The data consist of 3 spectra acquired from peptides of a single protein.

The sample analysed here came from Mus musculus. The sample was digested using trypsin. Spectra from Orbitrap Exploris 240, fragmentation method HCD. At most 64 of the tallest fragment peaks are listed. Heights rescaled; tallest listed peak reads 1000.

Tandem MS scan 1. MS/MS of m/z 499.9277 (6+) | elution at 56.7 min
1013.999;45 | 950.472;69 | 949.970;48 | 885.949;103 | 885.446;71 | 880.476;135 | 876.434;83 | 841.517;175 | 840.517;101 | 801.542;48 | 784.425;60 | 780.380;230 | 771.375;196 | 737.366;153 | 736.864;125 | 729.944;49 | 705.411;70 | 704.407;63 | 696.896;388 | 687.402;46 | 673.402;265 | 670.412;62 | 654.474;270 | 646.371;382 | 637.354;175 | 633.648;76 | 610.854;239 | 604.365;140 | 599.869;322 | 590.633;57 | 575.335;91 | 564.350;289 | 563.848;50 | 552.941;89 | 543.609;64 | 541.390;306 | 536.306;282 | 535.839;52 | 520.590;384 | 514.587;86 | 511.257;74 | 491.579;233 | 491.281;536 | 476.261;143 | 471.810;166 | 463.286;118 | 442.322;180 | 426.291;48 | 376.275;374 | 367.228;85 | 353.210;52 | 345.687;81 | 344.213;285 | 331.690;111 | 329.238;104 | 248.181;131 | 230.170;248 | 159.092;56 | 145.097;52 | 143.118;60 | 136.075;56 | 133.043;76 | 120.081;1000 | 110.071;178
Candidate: [TMT6plex]-HWHADLRPDDSPLEAGLAFTC[Carbamidomethyl]K[TMT6plex], 99%
Annotated peaks: H immonium at 110.071 | F immonium at 120.081 | C(cam) immonium at 133.043 | W immonium at 159.092 | tag ion at 230.170 | b3(2+) at 345.687 | b1 at 367.228 | y1 at 376.275 | y6-17(2+) at 476.261 | b10(3+) at 491.579 | b11(3+) at 520.590 | y2 at 536.306 | b12(3+) at 552.941 | b13(3+) at 590.633 | b14(3+) at 633.648 | y3 at 637.354 | b10(2+) at 736.864 | b10(2+)+i at 737.366 | b11-18(2+) at 771.375 | b11(2+) at 780.380 | y4 at 784.425 | b5 at 876.434 | b13(2+) at 885.446 | b13(2+)+i at 885.949 | b14(2+) at 949.970 | b14(2+)+i at 950.472 | b16(2+) at 1013.999

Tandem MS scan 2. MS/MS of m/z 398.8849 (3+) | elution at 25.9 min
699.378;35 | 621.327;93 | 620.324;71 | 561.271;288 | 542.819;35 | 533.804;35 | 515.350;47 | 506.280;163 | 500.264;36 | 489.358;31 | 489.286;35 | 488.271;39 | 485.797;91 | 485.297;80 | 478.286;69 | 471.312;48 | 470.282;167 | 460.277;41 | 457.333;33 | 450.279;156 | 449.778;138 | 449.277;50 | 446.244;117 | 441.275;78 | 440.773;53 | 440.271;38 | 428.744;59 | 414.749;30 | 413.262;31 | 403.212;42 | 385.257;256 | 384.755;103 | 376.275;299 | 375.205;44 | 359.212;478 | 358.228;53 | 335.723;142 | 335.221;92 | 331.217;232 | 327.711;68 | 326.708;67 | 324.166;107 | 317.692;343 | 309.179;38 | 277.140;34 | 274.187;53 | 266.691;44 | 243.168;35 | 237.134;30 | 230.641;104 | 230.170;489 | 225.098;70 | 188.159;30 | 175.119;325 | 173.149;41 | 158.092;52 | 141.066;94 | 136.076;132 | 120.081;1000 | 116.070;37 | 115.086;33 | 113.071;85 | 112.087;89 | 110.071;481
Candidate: [TMT6plex]-TDDFGVRR, 95%
Annotated peaks: R-17 immonium at 112.087 | F immonium at 120.081 | y1-17 at 158.092 | y1 at 175.119 | tag ion at 230.170 | y5-17(2+) at 309.179 | y5(2+) at 317.692 | b1 at 331.217 | y6(2+) at 375.205 | y3-17 at 413.262 | b2 at 446.244 | y4-17 at 470.282 | b3 at 561.271

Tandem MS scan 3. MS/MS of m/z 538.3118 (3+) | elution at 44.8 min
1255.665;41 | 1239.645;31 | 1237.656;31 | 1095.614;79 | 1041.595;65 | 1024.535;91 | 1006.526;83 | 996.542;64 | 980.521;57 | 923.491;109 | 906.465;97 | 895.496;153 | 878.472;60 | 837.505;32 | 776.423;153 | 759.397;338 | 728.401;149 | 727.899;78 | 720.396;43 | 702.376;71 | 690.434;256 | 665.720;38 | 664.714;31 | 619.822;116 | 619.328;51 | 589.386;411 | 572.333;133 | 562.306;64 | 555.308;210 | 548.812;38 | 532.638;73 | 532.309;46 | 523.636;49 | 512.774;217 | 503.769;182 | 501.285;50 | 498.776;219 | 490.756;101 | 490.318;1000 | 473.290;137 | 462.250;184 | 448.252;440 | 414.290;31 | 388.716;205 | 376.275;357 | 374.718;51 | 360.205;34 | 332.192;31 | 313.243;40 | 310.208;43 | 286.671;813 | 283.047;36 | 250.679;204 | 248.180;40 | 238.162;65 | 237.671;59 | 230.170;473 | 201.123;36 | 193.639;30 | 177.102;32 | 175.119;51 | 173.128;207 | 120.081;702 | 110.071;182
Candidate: [TMT6plex]-RADFGFTVNK[TMT6plex], 99%
Annotated peaks: F immonium at 120.081 | internal TV-28 at 173.128 | b1(2+) at 193.639 | internal TV at 201.123 | tag ion at 230.170 | b3(2+) at 286.671 | b4(2+) at 360.205 | y1 at 376.275 | b5(2+) at 388.716 | b6(2+) at 462.250 | y2-17 at 473.290 | y2 at 490.318 | b7-18(2+) at 503.769 | b7(2+) at 512.774 | parent-18(3+) at 532.309 | parent-17(3+) at 532.638 | b3-17 at 555.308 | b8(2+) at 562.306 | b3 at 572.333 | y3 at 589.386 | b9(2+) at 619.328 | y4 at 690.434 | b4-17 at 702.376 | b5-17 at 759.397 | b5 at 776.423 | y5 at 837.505 | a6 at 895.496 | b6-17 at 906.465 | b6 at 923.491 | a7 at 996.542 | b7-18 at 1006.526 | b7 at 1024.535 | y7 at 1041.595 | b9 at 1237.656

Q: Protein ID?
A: Sarcosine dehydrogenase, mitochondrial (Sardh, Q99LB7).

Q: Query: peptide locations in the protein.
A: TDDFGVRR (245-252), HWHADLRPDDSPLEAGLAFTCK (780-801), RADFGFTVNK (855-864).

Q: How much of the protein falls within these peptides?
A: The peptides include 40 of the 919 residues of the protein (4%).